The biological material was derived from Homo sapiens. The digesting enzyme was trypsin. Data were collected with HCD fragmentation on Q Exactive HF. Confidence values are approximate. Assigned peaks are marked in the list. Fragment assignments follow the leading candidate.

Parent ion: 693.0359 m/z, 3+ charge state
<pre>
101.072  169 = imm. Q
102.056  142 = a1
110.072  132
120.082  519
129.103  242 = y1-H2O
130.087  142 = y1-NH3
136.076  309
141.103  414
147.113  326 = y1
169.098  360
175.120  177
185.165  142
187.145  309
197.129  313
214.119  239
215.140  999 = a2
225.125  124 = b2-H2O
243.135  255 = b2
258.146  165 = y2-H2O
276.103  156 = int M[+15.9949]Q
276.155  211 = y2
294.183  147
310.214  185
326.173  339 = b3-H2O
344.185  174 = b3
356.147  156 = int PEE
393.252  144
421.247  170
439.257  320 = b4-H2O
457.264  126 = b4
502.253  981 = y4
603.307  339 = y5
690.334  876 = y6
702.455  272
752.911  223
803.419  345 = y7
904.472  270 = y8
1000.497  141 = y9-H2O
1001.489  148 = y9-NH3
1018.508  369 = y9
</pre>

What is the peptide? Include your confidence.
EITLLM[+15.9949]QTLNTLSTPEEK
P(correct): 99%